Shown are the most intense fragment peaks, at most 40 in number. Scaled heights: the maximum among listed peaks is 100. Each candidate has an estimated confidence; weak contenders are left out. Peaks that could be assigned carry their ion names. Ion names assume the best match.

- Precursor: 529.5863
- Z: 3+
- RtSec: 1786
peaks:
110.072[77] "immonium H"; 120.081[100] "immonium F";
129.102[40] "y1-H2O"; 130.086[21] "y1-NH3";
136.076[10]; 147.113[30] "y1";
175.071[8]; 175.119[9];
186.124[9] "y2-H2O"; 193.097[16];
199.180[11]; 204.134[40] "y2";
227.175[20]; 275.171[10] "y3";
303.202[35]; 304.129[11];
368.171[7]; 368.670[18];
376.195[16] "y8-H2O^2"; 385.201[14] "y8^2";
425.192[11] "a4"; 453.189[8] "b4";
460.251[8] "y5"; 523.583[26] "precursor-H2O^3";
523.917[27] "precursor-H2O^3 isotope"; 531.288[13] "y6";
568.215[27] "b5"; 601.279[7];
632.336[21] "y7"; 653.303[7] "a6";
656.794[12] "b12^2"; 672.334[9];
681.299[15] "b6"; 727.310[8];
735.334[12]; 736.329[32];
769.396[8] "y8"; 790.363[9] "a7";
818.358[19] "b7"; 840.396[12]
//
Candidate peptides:
#1 (-17.03)-QFGHDIHHTAGQAGK (99%)
PTMs: cyclisation to pyroglutamate on the N-terminus
Calculated monoisotopic mass: 1585.7386 Da
Bond coverage: 10 of 14
Species: Homo sapiens
Order taken from the database: Q1-H4, G11-Q12

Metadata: Species of origin: Homo sapiens. Sample conditions: material: saliva; clinical group: healthy; fraction: 7. The experiment used HCD for fragmentation.